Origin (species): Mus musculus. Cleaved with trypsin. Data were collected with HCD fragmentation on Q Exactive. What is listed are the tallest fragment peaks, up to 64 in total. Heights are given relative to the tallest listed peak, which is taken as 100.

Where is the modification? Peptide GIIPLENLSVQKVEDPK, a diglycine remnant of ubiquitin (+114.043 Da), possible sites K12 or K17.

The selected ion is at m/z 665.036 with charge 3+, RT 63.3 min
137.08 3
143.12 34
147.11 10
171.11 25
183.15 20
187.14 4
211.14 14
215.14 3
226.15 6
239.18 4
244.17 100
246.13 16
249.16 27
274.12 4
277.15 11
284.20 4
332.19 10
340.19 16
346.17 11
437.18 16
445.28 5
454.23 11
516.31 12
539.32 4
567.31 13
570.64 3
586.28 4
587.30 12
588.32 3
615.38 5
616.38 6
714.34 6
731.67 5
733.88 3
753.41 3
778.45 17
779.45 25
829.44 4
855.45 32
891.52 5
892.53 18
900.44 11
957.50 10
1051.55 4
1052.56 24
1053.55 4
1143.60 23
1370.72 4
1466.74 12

The modification is located at K12, i.e. GIIPLENLSVQK[GG]VEDPK. A fit to y1 at 147.11, y2 at 244.17 and y5 at 587.30 is obtained with K12 and not with K17.

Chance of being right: 0.99
Matched peaks: a2 143.12; y1 147.11; b2 171.11; IP-CO internal 183.15; IP internal 211.14; y2-H2O 226.15; y2 244.17; b3 284.20; PLE internal 340.19; PLEN internal 454.23; PLENL internal 567.31; y14^3 570.64; K[GG]VED internal 586.28; y5 587.30; y6 829.44; y14^2 855.45; y7 957.50; y9 1143.60; y11 1370.72
Another precursor seems to contribute: LYC[Carbamidomethyl]IYVAIGQK (2+), giving b2 277.15; y3 332.19; b3 437.18; y4 445.28; y5 516.31; y6 615.38; y7 778.45; y8 891.52; y9 1051.55